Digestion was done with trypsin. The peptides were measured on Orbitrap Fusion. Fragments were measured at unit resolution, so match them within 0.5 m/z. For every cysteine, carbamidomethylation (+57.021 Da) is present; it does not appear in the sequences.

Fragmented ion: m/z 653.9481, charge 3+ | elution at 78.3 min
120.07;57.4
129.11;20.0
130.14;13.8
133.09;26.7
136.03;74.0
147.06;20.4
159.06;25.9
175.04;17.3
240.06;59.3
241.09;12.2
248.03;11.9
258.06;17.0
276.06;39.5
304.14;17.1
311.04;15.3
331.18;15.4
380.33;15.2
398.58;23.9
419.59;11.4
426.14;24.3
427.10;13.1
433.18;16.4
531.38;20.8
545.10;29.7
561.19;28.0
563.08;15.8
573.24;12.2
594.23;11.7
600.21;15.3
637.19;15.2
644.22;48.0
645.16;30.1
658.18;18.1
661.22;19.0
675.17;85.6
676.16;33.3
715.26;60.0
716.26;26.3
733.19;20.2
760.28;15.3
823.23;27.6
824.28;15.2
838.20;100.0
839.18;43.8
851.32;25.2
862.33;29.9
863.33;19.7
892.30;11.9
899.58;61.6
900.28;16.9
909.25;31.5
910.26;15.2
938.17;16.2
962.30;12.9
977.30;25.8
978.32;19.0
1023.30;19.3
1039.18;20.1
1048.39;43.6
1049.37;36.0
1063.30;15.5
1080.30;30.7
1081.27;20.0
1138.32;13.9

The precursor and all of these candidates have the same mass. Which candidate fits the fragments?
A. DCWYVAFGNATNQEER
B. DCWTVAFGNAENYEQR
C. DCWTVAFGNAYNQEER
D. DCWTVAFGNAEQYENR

The answer is C.

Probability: 99%
Peak assignments: y1 175.04, y2 304.14, y3 433.18, y4 561.19, y5 675.17, y6 838.20, y6²⁺ 419.59, y7 909.25, y8 1023.30, y9 1080.30, b2 276.06, b4 563.08, b6 733.19, y5-NH3 658.18, y7-NH3 892.30, y9-NH3 1063.30, b4-H2O 545.10, b5-H2O 644.22, b6-H2O 715.26, a2 248.03, Imm-F 120.07, Imm-Y 136.03, Imm-W 159.06, y5+i 676.16, b6-H2O+i 716.26, y6+i 839.18, y7+i 910.26, y9+i 1081.27